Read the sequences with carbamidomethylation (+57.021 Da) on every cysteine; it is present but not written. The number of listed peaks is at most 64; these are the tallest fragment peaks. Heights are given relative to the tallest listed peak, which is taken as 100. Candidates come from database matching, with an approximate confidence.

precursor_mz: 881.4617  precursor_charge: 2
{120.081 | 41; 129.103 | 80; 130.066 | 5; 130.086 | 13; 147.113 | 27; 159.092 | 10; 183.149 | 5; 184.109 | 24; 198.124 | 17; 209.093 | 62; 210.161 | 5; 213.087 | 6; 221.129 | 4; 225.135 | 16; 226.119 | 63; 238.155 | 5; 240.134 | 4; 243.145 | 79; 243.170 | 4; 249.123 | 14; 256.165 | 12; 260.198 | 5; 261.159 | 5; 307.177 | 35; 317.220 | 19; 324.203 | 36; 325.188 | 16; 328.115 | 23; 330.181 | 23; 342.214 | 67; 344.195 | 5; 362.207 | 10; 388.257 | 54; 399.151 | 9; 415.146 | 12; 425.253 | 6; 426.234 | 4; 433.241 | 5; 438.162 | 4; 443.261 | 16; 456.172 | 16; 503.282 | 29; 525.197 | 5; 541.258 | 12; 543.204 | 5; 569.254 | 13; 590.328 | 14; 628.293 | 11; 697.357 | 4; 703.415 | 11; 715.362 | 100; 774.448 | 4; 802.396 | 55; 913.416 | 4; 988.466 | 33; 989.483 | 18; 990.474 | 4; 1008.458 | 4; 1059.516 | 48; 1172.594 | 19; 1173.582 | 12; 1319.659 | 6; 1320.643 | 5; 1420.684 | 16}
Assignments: 120.08 immonium F, 129.10 y1-H2O, 130.09 y1-NH3, 147.11 y1, 159.09 immonium W, 213.09 internal-PD, 221.13 internal-TF-CO, 225.14 b2-H2O, 226.12 b2-NH3, 243.15 b2, 243.17 y2-NH3, 249.12 internal-TF, 260.20 y2, 261.16 internal-FI, 317.22 y3, 324.20 b3-H2O, 325.19 b3-NH3, 328.12 internal-PDD, 342.21 b3, 344.20 internal-TFI-H2O, 362.21 internal-TFI, 388.26 y4, 399.15 internal-PDDA, 415.15 internal-SPDD, 425.25 b4-H2O, 426.23 b4-NH3, 433.24 internal-TFIA, 443.26 b4, 456.17 internal-PDDAG, 503.28 y5, 569.25 internal-PDDAGI, 590.33 b5, 697.36 y7-H2O, 703.42 b6, 715.36 y7, 774.45 b7, 802.40 y8, 988.47 y9, 1059.52 y10, 1172.59 y11, 1319.66 y12
Candidate peptides:
  NKVTFIAWSPDDAGIK 0.99
Chemical formula: C81H124N20O24 | Calculated monoisotopic mass: 1760.9097 Da | Intensity explained: 77% | Backbone bonds with an ion: 13 of 15 | Protein match: Cofilin (NCU01587, V5IPJ8) | Position in protein: 93-108

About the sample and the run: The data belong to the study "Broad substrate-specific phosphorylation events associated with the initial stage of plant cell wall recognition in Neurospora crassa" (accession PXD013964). This one is from Neurospora crassa. The sample: strain: FGSC 2489; genotype: wild type; medium: Vogel's salts, pre-grown on 2% sucrose; treatment: D-galacturonic acid + L-rhamnose; dose: 1 mM each; time: 2 minute. Protein digestion was performed with trypsin. Instrument of acquisition: Q Exactive.